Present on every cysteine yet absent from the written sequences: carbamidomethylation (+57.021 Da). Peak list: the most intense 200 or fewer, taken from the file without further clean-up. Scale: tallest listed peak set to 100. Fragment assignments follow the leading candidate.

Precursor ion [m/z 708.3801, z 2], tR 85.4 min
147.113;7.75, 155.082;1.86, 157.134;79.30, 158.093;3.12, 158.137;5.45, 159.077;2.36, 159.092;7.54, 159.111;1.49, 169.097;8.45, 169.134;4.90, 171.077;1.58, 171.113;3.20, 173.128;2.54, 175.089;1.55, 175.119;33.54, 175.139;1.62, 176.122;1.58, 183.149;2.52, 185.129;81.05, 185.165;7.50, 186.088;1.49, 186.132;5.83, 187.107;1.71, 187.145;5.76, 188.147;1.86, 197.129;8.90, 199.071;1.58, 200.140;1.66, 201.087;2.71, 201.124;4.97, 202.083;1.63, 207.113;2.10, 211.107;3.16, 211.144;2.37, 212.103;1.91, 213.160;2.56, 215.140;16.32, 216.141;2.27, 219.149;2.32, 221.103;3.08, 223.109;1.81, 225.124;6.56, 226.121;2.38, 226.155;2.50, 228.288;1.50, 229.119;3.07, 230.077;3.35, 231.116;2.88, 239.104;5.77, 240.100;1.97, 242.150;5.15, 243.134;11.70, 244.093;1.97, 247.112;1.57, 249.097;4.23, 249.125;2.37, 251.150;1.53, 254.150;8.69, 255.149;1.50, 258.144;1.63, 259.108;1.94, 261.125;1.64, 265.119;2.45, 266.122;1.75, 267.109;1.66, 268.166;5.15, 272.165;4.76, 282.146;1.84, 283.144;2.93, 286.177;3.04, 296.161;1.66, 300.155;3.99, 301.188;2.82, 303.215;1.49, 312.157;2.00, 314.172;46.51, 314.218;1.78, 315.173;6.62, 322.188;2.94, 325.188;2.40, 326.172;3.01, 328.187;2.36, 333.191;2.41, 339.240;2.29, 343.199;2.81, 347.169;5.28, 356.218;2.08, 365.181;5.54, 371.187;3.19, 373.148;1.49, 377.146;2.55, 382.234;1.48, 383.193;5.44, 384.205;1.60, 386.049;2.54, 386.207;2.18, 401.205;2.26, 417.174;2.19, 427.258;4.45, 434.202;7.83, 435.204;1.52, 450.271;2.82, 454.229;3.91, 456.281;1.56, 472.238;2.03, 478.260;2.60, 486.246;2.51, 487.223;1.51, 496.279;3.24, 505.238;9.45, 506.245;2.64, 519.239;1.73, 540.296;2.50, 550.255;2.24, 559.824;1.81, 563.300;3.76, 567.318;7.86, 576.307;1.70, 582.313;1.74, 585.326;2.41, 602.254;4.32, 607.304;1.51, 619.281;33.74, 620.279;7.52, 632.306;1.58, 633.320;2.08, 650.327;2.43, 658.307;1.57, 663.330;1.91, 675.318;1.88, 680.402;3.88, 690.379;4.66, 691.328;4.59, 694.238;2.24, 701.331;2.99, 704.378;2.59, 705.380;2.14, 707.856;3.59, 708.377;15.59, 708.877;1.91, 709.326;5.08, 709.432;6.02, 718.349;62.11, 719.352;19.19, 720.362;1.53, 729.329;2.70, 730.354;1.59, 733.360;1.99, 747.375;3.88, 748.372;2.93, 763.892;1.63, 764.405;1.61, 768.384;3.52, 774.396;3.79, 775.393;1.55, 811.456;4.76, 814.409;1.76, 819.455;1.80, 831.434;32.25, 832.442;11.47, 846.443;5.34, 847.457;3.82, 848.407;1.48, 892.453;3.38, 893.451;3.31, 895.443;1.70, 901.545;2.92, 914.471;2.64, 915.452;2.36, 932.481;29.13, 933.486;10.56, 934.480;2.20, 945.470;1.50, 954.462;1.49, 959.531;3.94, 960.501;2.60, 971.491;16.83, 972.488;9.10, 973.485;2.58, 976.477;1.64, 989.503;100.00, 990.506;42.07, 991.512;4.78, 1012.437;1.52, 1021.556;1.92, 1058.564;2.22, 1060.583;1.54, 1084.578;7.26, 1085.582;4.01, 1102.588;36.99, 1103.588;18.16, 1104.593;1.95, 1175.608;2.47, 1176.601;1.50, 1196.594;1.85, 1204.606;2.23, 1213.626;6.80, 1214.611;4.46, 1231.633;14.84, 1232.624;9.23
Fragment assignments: y1 +R = 175.119, y3 +GD = 347.169, y4 +S = 434.202, y5 +A = 505.238, y6 +N = 619.281, y7 +V = 718.349, y8 +I = 831.434, y9 +T = 932.481, y10 +G = 989.503, y11 +L = 1102.588, y12 +E = 1231.633, b2 +AL = 185.129, b3 +E = 314.172, b4 +L = 427.258, b6 +GT = 585.326, y1-17 = 158.093, y4-17 = 417.174, y5-18 = 487.223, y6-17 = 602.254, y8-17 = 814.409, y9-18 = 914.471, y9-17 = 915.452, y10-18 = 971.491, y10-18^2 = 486.246, y11-18 = 1084.578, y12-18 = 1213.626, y12-17 = 1214.611, b3-18 = 296.161, b6-18 = 567.318, b7-18 = 680.402, a2 = 157.134, a3 = 286.177, p^2 = 708.377, int GT = 159.077, int LG = 171.113, int IV-28 = 185.165, int NA = 186.088, int TI-28 = 187.145, int TI-18 = 197.129, int IV = 213.160, int TI = 215.140, int LE-18 = 225.124, int LE = 243.134, int ELG-18 = 282.146, int ELG = 300.155, int LEL = 356.218, int ELGT = 401.205, a2+i = 158.137, y1+i = 176.122, b2+i = 186.132, int TI-28+i = 188.147, int TI+i = 216.141, b3+i = 315.173, y4+i = 435.204, y5+i = 506.245, y6+i = 620.279, p^2+i = 708.877, y7+i = 719.352, y8+i = 832.442, y9+i = 933.486, y10-18+i = 972.488, y10-18+2i = 973.485, y10+i = 990.506, y10+2i = 991.512, y11-18+i = 1085.582, y11+i = 1103.588, y11+2i = 1104.593
Peptide: ALELGTIVNASGDR
Certainty: 99%
Chemical formula: C59H102N18O22 | Calculated monoisotopic mass: 1414.7416 Da | Precursor mass error: +2.9 ppm | Explained intensity: 71% | Backbone bonds with an ion: 11 of 13 | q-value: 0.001 | Observed mass: 1414.746 Da | Peptide ends: one end was not made by the enzyme | Stretches of unproven order: A1-L2, G12-D13

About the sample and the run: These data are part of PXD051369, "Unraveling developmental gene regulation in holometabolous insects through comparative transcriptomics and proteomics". Biological source: Bombyx mori. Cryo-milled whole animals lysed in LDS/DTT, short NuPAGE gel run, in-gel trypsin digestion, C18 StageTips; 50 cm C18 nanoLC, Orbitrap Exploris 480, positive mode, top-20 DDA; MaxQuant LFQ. Experimental condition: material: whole animal; time: egg, freshly laid (white); stage: egg. Cleaved with trypsin. The peptide ions were fragmented by HCD; the mass spectrometer was Orbitrap Exploris 480.